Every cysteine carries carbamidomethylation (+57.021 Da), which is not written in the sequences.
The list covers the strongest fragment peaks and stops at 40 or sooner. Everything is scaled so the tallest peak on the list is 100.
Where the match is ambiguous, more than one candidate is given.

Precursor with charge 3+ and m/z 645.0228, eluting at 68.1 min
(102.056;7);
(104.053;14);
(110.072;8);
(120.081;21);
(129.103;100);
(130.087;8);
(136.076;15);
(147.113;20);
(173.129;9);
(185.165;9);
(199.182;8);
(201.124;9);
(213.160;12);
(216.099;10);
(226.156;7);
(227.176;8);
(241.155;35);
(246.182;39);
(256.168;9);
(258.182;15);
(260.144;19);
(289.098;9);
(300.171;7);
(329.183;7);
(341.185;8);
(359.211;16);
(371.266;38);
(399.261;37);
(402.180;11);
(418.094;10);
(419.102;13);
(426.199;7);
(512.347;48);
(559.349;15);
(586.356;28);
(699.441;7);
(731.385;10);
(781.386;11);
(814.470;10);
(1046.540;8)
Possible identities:
  MKVILSSQTMDIPKDVK (confidence 99%)
Chemical formula: C84H149N21O26S2
Calculated monoisotopic mass: 1932.0424 Da
Precursor mass error: +2.2 ppm
Share of listed intensity explained: 41%
Protein match: Large ribosomal subunit protein uL6 alpha-beta domain-containing protein (AXG93_1913s1940, A0A176WLA8)
Position in protein: 1-17
Order not fixed by the main ion series: M1-K2, L5-M10, P13-D15
Peak annotations: y1 (147.11) | y2 (246.18) | y5 (586.36) | y6 (699.44) | y7 (814.47) | y13^2+ (731.39) | b2 (260.14) | b3 (359.21) | y1-H2O (129.10) | y1-NH3 (130.09) | internal PKD (341.19) | imm. M (104.05)

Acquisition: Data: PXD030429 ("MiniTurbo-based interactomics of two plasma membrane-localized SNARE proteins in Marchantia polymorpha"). Sample: Marchantia polymorpha. The peptides result from digestion with trypsin. The peptide ions were fragmented by HCD; the mass spectrometer was Q Exactive.